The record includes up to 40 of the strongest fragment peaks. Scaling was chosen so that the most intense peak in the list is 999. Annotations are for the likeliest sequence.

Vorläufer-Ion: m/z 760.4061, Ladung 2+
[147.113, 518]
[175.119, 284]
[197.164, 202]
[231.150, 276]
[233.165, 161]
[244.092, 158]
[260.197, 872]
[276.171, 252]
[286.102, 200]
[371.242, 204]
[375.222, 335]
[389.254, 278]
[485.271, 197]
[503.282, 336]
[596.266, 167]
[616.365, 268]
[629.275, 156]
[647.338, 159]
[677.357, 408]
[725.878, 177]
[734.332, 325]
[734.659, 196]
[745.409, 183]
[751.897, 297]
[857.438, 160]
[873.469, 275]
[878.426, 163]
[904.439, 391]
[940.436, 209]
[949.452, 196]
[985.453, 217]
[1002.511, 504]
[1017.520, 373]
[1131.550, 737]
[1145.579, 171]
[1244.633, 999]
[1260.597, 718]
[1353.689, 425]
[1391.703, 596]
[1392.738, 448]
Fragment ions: 1244.633 -> y10; 260.197 -> y2; 1131.550 -> y9; 1391.703 -> y11; 147.113 -> y1; 1002.511 -> y8; 904.439 -> b7; 1017.520 -> b8; 503.282 -> y4; 375.222 -> y3; 389.254 -> b3; 873.469 -> y7; 616.365 -> y5; 276.171 -> b2; 371.242 -> b3-H2O; 485.271 -> y4-H2O; 745.409 -> y6; 1145.579 -> b9; 647.338 -> b5; 244.092 -> int QD
Possible peptides:
1) KFLEEQEIQDLK: near certain
Molecular formula: C68H110N16O23
Precursor error: +3.1 ppm
Matched intensity: 59%
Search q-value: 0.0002
Protein match: 6-phosphofructo-2-kinase/fructose-2,6-bisphosphatase 2 (Pfkfb2, Q9JJH5)
Neutral mass: 1518.798 Da
Order taken from the database: none

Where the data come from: Species: Rattus norvegicus. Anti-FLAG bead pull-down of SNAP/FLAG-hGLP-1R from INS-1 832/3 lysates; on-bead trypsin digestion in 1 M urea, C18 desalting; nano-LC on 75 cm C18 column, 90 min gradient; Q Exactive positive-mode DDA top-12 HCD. Sample details: material: beta cell line (insulinoma cells); extract: anti-FLAG co-immunoprecipitate, on-bead tryptic digest. Proteins were subjected to digestion with trypsin. The mass spectrometer used was Q Exactive, with HCD as the fragmentation method.